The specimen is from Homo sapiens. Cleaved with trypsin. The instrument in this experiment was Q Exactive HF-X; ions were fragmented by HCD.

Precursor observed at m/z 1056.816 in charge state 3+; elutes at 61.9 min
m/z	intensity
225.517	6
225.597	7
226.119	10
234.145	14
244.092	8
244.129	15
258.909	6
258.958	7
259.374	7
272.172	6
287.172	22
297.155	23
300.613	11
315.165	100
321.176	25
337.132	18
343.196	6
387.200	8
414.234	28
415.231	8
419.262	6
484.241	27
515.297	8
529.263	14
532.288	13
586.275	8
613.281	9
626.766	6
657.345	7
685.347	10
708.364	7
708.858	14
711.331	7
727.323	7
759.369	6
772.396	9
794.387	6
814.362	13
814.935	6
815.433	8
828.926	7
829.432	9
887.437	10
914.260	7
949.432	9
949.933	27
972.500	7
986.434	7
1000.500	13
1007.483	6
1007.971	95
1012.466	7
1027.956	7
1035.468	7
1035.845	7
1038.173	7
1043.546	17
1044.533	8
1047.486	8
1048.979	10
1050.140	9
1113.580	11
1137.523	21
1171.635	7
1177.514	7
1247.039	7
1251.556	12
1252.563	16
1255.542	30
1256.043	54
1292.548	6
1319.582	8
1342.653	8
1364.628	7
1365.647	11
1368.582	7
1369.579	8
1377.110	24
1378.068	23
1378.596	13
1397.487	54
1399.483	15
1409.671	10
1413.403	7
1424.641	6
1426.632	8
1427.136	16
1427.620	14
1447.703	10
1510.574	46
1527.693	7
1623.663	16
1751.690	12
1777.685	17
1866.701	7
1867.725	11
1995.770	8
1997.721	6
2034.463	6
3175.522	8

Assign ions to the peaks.
m/z 234.145: y2+ +SK
m/z 321.176: y3+ +S
m/z 484.241: y4+ +Y
m/z 613.281: y5+ +E
m/z 727.323: y6+ +N
m/z 814.362: y7+ +S
m/z 1527.693: y27++
m/z 315.165: b3+ +NSL
m/z 414.234: b4+ +V
m/z 529.263: b5+ +D
m/z 657.345: b6+ +K
m/z 972.500: b9+ +PFA
m/z 1043.546: b10+ +A
m/z 1171.635: b11+ +K
m/z 708.364: b13++ +ED
m/z 772.396: b14++ +Q
m/z 828.926: b15++ +L
m/z 1424.641: b25++
m/z 1369.579: y24-NH3++
m/z 297.155: b3-H2O+
m/z 287.172: a3+
m/z 343.196: int(VDK)
m/z 387.200: int(PFAA)
m/z 515.297: int(PFAAK)
m/z 829.432: b15++ M+1

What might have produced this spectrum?
NSLVDKPFAAKEDQLLCTDCYSNEYSSK 99%